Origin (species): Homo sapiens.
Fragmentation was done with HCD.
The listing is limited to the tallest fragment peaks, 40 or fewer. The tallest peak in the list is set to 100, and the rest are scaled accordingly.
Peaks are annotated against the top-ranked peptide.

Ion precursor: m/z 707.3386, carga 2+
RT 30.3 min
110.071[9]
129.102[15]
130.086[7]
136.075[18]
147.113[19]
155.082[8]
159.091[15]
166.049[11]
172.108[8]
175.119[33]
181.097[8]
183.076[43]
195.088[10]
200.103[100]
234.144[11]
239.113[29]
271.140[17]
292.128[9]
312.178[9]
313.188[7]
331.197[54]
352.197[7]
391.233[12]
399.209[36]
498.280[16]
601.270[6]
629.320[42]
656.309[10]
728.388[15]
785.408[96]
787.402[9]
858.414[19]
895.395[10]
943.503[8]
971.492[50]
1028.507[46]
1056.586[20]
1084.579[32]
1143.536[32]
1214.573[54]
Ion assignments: {"110.071": "imm H", "159.091": "imm W", "172.108": "a2", "175.119": "y1", "183.076": "b2-NH3", "200.103": "b2", "271.140": "b3", "312.178": "y2", "399.209": "y3", "498.280": "y4", "629.320": "y5", "728.388": "y6", "785.408": "y7", "971.492": "y8", "1028.507": "y9", "1143.536": "y10", "1214.573": "y11"}
Ranking:
1) AQAN[Deamidated]GWGVMVSHR [confident, 99%]
PTMs: deamidation on N4
Precursor mass error: +0.5 ppm
Bonds covered: 11 of 12
Species: Homo sapiens
Observed mass: 1412.663 Da
Order taken from the database: A1-Q2